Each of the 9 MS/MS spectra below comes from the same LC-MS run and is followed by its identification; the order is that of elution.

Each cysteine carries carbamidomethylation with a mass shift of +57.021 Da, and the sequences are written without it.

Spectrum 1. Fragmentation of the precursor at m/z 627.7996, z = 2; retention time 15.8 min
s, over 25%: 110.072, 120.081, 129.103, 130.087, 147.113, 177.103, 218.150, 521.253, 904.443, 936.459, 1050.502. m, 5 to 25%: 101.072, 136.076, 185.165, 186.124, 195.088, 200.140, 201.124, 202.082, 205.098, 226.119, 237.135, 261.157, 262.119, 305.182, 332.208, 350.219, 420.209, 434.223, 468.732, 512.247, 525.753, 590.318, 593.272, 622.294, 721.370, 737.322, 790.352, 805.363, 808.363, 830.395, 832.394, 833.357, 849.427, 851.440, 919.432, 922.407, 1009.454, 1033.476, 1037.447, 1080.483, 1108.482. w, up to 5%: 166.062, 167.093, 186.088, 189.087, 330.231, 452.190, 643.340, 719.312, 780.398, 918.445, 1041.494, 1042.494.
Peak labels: 147.113 -> y1, 218.150 -> y2, 434.223 -> y4, 721.370 -> y6, 849.427 -> y7, 936.459 -> y8, 468.732 -> y8++, 1050.502 -> y9, 525.753 -> y9++, 205.098 -> b2, 1037.447 -> b9, 1108.482 -> b10, 129.103 -> y1-H2O, 130.087 -> y1-NH3, 200.140 -> y2-H2O, 201.124 -> y2-NH3, 832.394 -> y7-NH3, 918.445 -> y8-H2O, 919.432 -> y8-NH3, 1033.476 -> y9-NH3, 177.103 -> a2, 1009.454 -> a9, 202.082 -> internal NS, 262.119 -> internal FN, 101.072 -> immonium Q, 120.081 -> immonium F
What it could be:
- GFNSQMRSEAK - 99%
Calculated monoisotopic mass: 1253.5823 Da
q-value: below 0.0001
Observed mass: 1253.585 Da
Likely co-fragmented peptide: LVHGQEGLDSAK, charge 2, m/z 627.33; its peaks: 305.182 -> y3, 350.219 -> b3, 420.209 -> y4, 590.318 -> y6, 904.443 -> y9, 1041.494 -> y10

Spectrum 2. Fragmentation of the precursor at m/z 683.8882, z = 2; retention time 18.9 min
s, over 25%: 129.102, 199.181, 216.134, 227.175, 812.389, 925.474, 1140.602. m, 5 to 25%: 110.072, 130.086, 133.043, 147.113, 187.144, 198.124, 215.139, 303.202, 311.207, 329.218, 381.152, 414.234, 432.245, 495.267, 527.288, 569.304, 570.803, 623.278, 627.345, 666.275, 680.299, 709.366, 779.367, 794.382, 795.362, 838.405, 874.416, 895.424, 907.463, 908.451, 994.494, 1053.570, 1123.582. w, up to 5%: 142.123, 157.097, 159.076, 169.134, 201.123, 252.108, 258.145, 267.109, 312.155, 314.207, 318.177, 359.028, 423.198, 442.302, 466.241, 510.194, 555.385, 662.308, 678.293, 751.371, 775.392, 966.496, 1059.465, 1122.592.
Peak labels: 147.113 -> y1, 303.202 -> y3, 432.245 -> y4, 569.304 -> y5, 812.389 -> y7, 925.474 -> y8, 1053.570 -> y9, 527.288 -> y9++, 1140.602 -> y10, 570.803 -> y10++, 627.345 -> y11++, 227.175 -> b2, 314.207 -> b3, 442.302 -> b4, 555.385 -> b5, 129.102 -> y1-H2O, 130.086 -> y1-NH3, 414.234 -> y4-H2O, 794.382 -> y7-H2O, 795.362 -> y7-NH3, 907.463 -> y8-H2O, 908.451 -> y8-NH3, 1122.592 -> y10-H2O, 1123.582 -> y10-NH3, 199.181 -> a2, 157.097 -> internal GV, 198.124 -> internal SK-H2O, 201.123 -> internal IS, 216.134 -> internal SK, 252.108 -> internal NH, 267.109 -> internal HE, 311.207 -> internal ISK-H2O, 329.218 -> internal ISK, 381.152 -> internal ENH, 423.198 -> internal HEGV, 510.194 -> internal ENHE, 110.072 -> immonium H
What it could be:
- IISKIENHEGVK - 99%
Calculated monoisotopic mass: 1365.7616 Da
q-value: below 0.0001
From protein: Pyruvate kinase PKLR (Pklr, P53657)
Organism: Mus musculus
Observed mass: 1365.762 Da

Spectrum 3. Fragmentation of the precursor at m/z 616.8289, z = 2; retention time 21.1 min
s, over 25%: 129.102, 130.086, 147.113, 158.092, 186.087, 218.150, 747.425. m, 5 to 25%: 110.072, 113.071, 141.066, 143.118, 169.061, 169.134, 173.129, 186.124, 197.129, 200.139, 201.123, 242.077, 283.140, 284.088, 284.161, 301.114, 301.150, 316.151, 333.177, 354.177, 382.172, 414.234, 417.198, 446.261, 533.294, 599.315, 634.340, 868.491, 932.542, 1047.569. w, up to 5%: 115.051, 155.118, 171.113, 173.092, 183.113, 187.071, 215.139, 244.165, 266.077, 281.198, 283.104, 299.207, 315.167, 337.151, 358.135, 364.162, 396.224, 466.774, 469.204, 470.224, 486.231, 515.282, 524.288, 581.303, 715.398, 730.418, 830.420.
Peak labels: 147.113 -> y1, 218.150 -> y2, 333.177 -> y3, 446.261 -> y4, 533.294 -> y5, 634.340 -> y6, 747.425 -> y7, 932.542 -> y9, 466.774 -> y9++, 1047.569 -> y10, 524.288 -> y10++, 186.087 -> b2, 301.114 -> b3, 358.135 -> b4, 486.231 -> b5, 599.315 -> b6, 129.102 -> y1-H2O, 130.086 -> y1-NH3, 200.139 -> y2-H2O, 201.123 -> y2-NH3, 315.167 -> y3-H2O, 316.151 -> y3-NH3, 515.282 -> y5-H2O, 169.061 -> b2-NH3, 283.104 -> b3-H2O, 284.088 -> b3-NH3, 469.204 -> b5-NH3, 581.303 -> b6-H2O, 158.092 -> a2, 186.124 -> internal GK, 187.071 -> internal AD, 197.129 -> internal IT-H2O, 215.139 -> internal IT, 299.207 -> internal GKI, 301.150 -> internal DGK, 414.234 -> internal DGKI, 417.198 -> internal TSLD
What it could be:
- NADGKITSLDAK - 99%
Calculated monoisotopic mass: 1231.6408 Da
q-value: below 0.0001
From protein: Bifunctional glutamate/proline--tRNA ligase (Eprs1, Q8CGC7)
Organism: Mus musculus
Observed mass: 1231.643 Da

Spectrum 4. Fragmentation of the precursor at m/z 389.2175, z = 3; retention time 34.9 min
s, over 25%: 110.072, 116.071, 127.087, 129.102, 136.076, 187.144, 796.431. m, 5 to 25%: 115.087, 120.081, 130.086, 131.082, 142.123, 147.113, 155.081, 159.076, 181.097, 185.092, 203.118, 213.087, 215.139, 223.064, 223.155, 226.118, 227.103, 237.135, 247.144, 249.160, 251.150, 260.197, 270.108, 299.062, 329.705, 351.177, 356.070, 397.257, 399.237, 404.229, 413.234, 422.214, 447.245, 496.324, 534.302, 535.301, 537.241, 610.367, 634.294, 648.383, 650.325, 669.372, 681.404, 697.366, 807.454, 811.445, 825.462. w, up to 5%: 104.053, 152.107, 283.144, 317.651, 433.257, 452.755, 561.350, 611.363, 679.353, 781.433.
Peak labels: 147.113 -> y1, 260.197 -> y2, 397.257 -> y3, 496.324 -> y4, 610.367 -> y5, 681.404 -> y6, 796.431 -> y7, 447.245 -> y8++, 215.139 -> b2, 129.102 -> y1-H2O, 130.086 -> y1-NH3, 187.144 -> a2, 270.108 -> internal GPD, 351.177 -> internal NVH, 422.214 -> internal ANVH, 634.294 -> internal PDANVH, 110.072 -> immonium H
What it could be:
- ITGPDANVHLK at M+1 - 90%
Calculated monoisotopic mass: 1163.6299 Da
Observed mass: 1164.631 Da (M+1 peak)

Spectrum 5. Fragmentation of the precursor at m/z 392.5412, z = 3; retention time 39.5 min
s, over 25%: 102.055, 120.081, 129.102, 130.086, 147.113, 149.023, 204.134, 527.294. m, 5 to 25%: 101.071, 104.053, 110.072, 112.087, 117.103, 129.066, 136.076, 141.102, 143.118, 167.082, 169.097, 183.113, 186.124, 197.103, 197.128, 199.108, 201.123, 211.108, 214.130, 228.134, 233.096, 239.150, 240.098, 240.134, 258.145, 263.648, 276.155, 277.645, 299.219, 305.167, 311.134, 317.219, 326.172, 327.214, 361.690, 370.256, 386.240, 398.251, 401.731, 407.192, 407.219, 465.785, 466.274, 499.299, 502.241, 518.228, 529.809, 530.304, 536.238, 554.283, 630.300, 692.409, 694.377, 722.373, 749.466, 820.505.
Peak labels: 147.113 -> y1, 276.155 -> y2, 407.192 -> y3, 536.238 -> y4, 214.130 -> b2, 327.214 -> b3, 398.251 -> b4, 527.294 -> b5, 129.102 -> y1-H2O, 130.086 -> y1-NH3, 258.145 -> y2-H2O, 518.228 -> y4-H2O, 197.103 -> b2-NH3, 299.219 -> a3, 370.256 -> a4, 499.299 -> a5, 102.055 -> immonium E, 104.053 -> immonium M, 112.087 -> immonium R-NH3
What it could be:
- GRIAELEMEK - 99%
Calculated monoisotopic mass: 1174.6016 Da
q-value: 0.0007
From protein: Golgb1 protein (Golgb1, B2RWW2)
Organism: Mus musculus
Observed mass: 1174.602 Da

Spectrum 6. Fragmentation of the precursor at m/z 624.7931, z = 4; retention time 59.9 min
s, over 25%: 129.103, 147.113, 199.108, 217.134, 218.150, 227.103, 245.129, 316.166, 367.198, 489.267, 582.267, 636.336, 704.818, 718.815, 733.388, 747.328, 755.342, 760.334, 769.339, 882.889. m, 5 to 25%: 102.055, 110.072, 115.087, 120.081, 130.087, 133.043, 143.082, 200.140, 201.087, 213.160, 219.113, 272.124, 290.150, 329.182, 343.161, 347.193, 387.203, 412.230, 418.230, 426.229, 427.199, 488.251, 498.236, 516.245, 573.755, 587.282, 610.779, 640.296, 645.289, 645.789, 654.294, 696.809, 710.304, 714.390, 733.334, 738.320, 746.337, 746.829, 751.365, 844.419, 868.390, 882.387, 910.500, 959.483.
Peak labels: 147.113 -> y1, 218.150 -> y2, 347.193 -> y3, 418.230 -> y4, 489.267 -> y5, 636.336 -> y6, 733.388 -> y7, 367.198 -> y7++, 959.483 -> y9, 582.267 -> b9++, 610.779 -> b10++, 654.294 -> b11++, 718.815 -> b12++, 769.339 -> b13++, 882.387 -> b15++, 760.334 -> b20+++, 129.103 -> y1-H2O, 130.087 -> y1-NH3, 200.140 -> y2-H2O, 329.182 -> y3-H2O, 844.419 -> y8-H2O, 516.245 -> b8-NH3++, 573.755 -> b9-NH3++, 710.304 -> b12-NH3++, 133.043 -> a1, 115.087 -> internal AA-CO, 143.082 -> internal AA, 199.108 -> internal PT, 201.087 -> internal AE, 217.134 -> internal PF-CO, 219.113 -> internal FA, 227.103 -> internal PE, 245.129 -> internal PF, 272.124 -> internal AAE, 290.150 -> internal FAA, 316.166 -> internal PFA, 343.161 -> internal AAEA, 387.203 -> internal PFAA, 587.282 -> internal PFAAEA, 102.055 -> immonium E, 120.081 -> immonium F, 882.889 -> b15++ isotope
What it could be:
- CPTFRRETDGSETPEPFAAEAK - 99%
Calculated monoisotopic mass: 2495.1387 Da
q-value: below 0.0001
From protein: Staphylococcal nuclease domain-containing protein 1 (Snd1, Q78PY7)
Organism: Mus musculus
Observed mass: 2495.143 Da

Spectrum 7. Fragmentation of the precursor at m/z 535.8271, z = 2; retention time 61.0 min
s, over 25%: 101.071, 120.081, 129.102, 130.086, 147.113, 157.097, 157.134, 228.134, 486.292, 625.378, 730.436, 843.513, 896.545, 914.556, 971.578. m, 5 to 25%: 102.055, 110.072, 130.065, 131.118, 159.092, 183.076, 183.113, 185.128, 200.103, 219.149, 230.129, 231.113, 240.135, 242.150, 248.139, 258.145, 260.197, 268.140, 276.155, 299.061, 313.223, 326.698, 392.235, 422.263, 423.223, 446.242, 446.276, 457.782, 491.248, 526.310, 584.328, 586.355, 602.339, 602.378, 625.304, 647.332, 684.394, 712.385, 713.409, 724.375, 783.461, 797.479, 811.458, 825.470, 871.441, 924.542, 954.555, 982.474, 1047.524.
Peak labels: 147.113 -> y1, 260.197 -> y2, 446.276 -> y3, 602.378 -> y4, 730.436 -> y5, 843.513 -> y6, 422.263 -> y6++, 914.556 -> y7, 457.782 -> y7++, 971.578 -> y8, 486.292 -> y8++, 157.097 -> b2, 228.134 -> b3, 625.378 -> b6, 811.458 -> b7, 924.542 -> b8, 130.086 -> y1-NH3, 713.409 -> y5-NH3, 954.555 -> y8-NH3, 129.102 -> a2, 783.461 -> a7, 896.545 -> a8, 157.134 -> internal AI-CO, 185.128 -> internal AI, 242.150 -> internal IQ, 584.328 -> internal IQRW, 101.071 -> immonium Q, 159.092 -> immonium W
What it could be:
- VGAIQRWLK - 99%
Calculated monoisotopic mass: 1069.6396 Da
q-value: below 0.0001
From protein: Endoplasmic reticulum resident protein 29 (Erp29, P57759)
Organism: Mus musculus
Observed mass: 1069.640 Da

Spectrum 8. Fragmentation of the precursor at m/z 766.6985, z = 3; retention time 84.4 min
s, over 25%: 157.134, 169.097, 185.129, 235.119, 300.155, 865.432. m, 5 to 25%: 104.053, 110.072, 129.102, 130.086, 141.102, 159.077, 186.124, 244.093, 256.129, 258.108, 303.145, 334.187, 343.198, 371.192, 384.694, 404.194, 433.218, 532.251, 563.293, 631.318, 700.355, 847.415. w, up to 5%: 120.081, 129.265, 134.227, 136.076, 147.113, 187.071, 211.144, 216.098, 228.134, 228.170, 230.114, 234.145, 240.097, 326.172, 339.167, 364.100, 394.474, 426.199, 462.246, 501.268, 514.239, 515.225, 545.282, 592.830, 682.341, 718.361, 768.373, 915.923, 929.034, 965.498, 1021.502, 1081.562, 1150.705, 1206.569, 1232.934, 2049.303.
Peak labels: 303.145 -> y2, 404.194 -> y3, 532.251 -> y4, 631.318 -> y5, 768.373 -> y6, 384.694 -> y6++, 865.432 -> y7, 433.218 -> y7++, 915.923 -> y17++, 185.129 -> b2, 300.155 -> b3, 371.192 -> b4, 514.239 -> y4-H2O, 515.225 -> y4-NH3, 847.415 -> y7-H2O, 1206.569 -> y10-NH3, 157.134 -> a2, 343.198 -> a4, 141.102 -> internal AP-CO, 159.077 -> internal AS, 169.097 -> internal AP, 187.071 -> internal AD, 216.098 -> internal SQ, 228.134 -> internal VQ, 230.114 -> internal QT, 235.119 -> internal PH, 256.129 -> internal PAS, 258.108 -> internal ADA, 334.187 -> internal VPH, 462.246 -> internal PHVQ, 563.293 -> internal PHVQT, 700.355 -> internal PHVQTH, 104.053 -> immonium M, 110.072 -> immonium H, 120.081 -> immonium F
What it could be:
- LADAPASTSSSSQMVPHVQTHF - 90%
Calculated monoisotopic mass: 2297.0746 Da
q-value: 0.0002
From protein: Myotubularin (Mtm1, Q9Z2C5)
Organism: Mus musculus
Observed mass: 2297.074 Da

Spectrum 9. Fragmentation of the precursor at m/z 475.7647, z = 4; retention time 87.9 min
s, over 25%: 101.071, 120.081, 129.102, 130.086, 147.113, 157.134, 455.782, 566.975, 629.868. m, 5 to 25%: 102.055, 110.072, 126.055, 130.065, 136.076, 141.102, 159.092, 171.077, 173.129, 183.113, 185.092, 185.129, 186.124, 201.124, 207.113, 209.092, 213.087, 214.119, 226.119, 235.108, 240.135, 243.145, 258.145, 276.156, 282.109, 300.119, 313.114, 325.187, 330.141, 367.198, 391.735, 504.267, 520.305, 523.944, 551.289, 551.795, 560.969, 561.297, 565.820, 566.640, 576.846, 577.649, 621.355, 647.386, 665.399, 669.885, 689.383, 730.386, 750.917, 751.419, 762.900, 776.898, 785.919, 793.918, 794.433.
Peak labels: 147.113 -> y1, 276.156 -> y2, 629.868 -> y10++, 750.917 -> y12++, 794.433 -> y13++, 185.129 -> b2, 129.102 -> y1-H2O, 130.086 -> y1-NH3, 258.145 -> y2-H2O, 621.355 -> y10-NH3++, 785.919 -> y13-NH3++, 157.134 -> a2, 330.141 -> internal QSN, 101.071 -> immonium Q, 102.055 -> immonium E, 120.081 -> immonium F, 751.419 -> y12++ isotope
What it could be:
- AIQSNQPERALRFLEK - 90%
Calculated monoisotopic mass: 1899.0326 Da
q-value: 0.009
From protein: DnaJ homolog subfamily B member 12 (Dnajb12, Q9QYI4)
Organism: Mus musculus
Observed mass: 1899.030 Da

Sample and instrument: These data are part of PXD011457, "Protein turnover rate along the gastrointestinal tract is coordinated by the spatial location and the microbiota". Organism of origin: Mus musculus. Proteins were cut into peptides with trypsin. The spectra were recorded with HCD fragmentation.